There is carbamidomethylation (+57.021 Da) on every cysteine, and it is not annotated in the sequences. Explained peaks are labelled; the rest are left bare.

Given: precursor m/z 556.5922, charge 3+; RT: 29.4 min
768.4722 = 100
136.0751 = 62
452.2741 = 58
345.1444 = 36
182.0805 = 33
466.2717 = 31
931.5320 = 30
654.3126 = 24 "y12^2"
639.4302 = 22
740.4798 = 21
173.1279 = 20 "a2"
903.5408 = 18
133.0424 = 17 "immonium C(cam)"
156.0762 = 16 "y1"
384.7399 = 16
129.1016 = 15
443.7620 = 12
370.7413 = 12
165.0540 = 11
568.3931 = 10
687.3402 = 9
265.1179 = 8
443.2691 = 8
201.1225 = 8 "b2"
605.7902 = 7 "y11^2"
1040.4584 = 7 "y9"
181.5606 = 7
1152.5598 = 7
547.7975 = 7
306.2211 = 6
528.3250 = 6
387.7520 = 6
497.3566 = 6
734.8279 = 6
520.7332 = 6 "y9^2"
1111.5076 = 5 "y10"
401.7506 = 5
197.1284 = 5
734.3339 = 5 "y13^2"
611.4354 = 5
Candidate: SLCPVAPRPEGTCSH (0.90)
Modified residues: only the fixed ones | Monoisotopic mass: 1666.7556 Da | Precursor error: -0.5 ppm | Cleavages seen: 6 of 14 | Protein match: Scavenger receptor cysteine-rich type 1 protein M130 (CD163, Q86VB7) | Residues: 555-569 | Taxon: Homo sapiens | Observed mass: 1666.755 Da | Cleavage: one end was not made by the enzyme

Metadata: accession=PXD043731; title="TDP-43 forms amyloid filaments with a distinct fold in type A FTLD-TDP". Sample from Homo sapiens. Digest: chymotrypsin. Instrument: Orbitrap Eclipse; fragmentation: HCD.